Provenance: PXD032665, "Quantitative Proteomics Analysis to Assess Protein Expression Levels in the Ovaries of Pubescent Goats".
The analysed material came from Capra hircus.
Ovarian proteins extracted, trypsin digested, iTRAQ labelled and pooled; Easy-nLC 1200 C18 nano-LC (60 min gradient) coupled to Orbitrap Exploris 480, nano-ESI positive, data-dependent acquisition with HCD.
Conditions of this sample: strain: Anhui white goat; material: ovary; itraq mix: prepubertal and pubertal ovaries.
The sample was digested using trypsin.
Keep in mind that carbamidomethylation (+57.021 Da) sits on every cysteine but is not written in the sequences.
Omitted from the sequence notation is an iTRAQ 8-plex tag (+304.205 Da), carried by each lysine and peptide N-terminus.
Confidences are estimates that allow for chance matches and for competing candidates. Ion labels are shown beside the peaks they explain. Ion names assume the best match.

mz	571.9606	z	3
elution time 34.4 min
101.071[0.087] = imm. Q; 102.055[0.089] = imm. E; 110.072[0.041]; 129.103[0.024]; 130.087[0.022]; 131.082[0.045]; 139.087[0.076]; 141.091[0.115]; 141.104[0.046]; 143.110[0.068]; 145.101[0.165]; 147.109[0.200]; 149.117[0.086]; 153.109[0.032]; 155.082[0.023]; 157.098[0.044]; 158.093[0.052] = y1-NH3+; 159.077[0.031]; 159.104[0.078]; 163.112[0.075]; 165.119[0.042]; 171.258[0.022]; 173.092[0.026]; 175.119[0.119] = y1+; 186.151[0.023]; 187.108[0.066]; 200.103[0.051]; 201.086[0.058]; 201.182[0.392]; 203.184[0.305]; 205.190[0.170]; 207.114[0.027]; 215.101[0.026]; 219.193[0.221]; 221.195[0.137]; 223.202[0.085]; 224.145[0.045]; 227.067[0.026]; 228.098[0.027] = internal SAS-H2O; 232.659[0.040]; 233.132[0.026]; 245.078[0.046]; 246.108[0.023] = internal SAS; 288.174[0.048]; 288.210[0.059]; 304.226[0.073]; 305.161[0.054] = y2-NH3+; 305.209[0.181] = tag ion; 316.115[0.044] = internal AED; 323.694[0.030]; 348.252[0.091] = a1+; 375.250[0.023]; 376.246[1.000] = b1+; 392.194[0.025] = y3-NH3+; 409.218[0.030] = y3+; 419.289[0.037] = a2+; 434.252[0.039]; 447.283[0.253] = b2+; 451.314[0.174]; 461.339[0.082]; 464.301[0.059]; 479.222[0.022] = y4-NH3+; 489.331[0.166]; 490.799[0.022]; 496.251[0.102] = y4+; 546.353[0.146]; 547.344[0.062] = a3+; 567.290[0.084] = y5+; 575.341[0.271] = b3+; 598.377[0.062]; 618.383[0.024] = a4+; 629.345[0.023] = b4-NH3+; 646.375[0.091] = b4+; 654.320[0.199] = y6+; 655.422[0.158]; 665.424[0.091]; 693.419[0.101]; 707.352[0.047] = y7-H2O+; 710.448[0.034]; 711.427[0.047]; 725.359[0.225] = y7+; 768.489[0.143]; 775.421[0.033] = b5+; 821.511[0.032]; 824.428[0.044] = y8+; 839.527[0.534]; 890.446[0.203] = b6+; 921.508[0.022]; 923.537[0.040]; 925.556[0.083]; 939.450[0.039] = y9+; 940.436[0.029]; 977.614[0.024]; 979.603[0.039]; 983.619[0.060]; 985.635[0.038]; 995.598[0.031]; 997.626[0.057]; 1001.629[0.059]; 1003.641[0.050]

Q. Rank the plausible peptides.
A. AAQAEDVASASSFR (high, 99%)

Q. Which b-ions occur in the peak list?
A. b1, b2, b3, b4, b5 and b6.

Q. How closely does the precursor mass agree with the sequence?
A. The calculated m/z is 571.9618, so the error is -2.1 ppm.